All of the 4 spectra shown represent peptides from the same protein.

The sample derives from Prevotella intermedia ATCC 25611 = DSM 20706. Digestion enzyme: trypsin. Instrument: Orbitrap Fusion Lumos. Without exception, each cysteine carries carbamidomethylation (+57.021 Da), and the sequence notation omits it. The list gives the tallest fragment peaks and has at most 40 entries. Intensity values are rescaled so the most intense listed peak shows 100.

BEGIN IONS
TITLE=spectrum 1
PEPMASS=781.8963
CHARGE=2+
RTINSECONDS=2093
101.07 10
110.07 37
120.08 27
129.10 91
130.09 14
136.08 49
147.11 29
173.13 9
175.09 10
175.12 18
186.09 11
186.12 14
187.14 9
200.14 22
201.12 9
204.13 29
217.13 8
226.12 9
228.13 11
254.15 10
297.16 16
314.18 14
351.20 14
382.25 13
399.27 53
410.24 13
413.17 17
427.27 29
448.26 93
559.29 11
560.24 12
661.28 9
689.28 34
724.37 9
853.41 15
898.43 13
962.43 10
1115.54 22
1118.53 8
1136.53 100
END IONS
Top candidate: KANIPADEFEPFGK
Confidence: very high
Interpreted peaks:
147.11 y(1)
204.13 y(2)
351.20 y(3)
448.26 y(4)
724.37 y(6)
853.41 y(7)
1136.53 y(10)
200.14 b(2)
314.18 b(3)
427.27 b(4)
1115.54 b(10)
129.10 y(1)-H2O
130.09 y(1)-NH3
186.12 y(2)-H2O
559.29 y(5)-H2O
297.16 b(3)-NH3
410.24 b(4)-NH3
399.27 a(4)
186.09 int. AN
228.13 int. NI
413.17 int. PADE
560.24 int. PADEF
689.28 int. PADEFE
120.08 imm. F

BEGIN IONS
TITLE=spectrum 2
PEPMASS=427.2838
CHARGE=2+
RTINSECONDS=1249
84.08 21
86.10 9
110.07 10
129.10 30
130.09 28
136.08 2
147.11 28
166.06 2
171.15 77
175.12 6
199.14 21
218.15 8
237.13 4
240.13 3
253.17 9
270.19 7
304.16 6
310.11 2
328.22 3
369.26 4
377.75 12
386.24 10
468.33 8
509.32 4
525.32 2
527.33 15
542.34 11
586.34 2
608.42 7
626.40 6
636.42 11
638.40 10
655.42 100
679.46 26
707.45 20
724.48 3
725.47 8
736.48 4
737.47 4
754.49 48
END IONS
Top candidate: VVLRPAAK
Confidence: very high
Interpreted peaks:
147.11 y(1)
218.15 y(2)
386.24 y(4)
542.34 y(5)
655.42 y(6)
328.22 y(6)^2
754.49 y(7)
377.75 y(7)^2
199.14 b(2)
468.33 b(4)
636.42 b(6)
707.45 b(7)
129.10 y(1)-H2O
130.09 y(1)-NH3
525.32 y(5)-NH3
638.40 y(6)-NH3
737.47 y(7)-NH3
171.15 a(2)
608.42 a(6)
679.46 a(7)
240.13 int. PAA
270.19 int. LR
369.26 int. VLR
84.08 imm. K-NH3
86.10 imm. L/I

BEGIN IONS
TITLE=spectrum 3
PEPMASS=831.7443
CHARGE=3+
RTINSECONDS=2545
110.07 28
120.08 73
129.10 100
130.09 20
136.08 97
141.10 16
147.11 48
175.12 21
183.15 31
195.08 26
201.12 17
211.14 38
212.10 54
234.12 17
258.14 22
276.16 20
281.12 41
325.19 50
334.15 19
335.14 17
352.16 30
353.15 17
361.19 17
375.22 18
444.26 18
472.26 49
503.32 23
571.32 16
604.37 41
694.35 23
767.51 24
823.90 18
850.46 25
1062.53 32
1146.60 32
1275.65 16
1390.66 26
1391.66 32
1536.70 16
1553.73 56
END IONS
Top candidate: NPSAPLNFVYDENDDVVTKVEK
Confidence: very high
Interpreted peaks:
147.11 y(1)
276.16 y(2)
375.22 y(3)
503.32 y(4)
604.37 y(5)
1146.60 y(10)
1275.65 y(11)
1390.66 y(12)
1553.73 y(13)
1062.53 y(18)^2
212.10 b(2)
694.35 b(7)
129.10 y(1)-H2O
130.09 y(1)-NH3
258.14 y(2)-H2O
1536.70 y(13)-NH3
195.08 b(2)-NH3
281.12 b(3)-H2O
352.16 b(4)-H2O
353.15 b(4)-NH3
183.15 int. PL-CO
201.12 int. VT
211.14 int. PL
325.19 int. PLN
361.19 int. NFV
472.26 int. PLNF
571.32 int. PLNFV
120.08 imm. F
136.08 imm. Y
1391.66 y(12) isotope

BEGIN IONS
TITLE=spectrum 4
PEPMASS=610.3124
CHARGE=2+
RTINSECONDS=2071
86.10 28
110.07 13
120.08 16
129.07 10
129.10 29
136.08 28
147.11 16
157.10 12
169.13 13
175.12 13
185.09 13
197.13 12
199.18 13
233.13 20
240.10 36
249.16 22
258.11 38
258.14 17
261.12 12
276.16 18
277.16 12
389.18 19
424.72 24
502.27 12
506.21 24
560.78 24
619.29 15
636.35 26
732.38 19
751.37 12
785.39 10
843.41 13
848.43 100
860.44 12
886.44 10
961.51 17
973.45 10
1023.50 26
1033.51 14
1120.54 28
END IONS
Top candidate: VPYQLIDDEK
Confidence: very high
Interpreted peaks:
147.11 y(1)
276.16 y(2)
506.21 y(4)
619.29 y(5)
732.38 y(6)
860.44 y(7)
1023.50 y(8)
1120.54 y(9)
560.78 y(9)^2
197.13 b(2)
129.10 y(1)-H2O
258.14 y(2)-H2O
843.41 y(7)-NH3
169.13 a(2)
389.18 int. PYQ
502.27 int. PYQL
86.10 imm. L/I
136.08 imm. Y
Likely also present: EQLPDSVQFR, 2+, precursor 609.81. Ions: y(1) 175.12, b(2) 258.11, y(5) 636.35, y(6) 751.37, y(7) 848.43, y(8) 961.51

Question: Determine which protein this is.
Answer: Formate--tetrahydrofolate ligase (fhs, A0A2D3NBK1).

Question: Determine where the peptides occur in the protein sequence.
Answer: KANIPADEFEPFGK (22-35), VPYQLIDDEK (40-49), NPSAPLNFVYDENDDVVTKVEK (429-450), VVLRPAAK (461-468).

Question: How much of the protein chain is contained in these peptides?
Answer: They cover 54 of 555 residues (10%).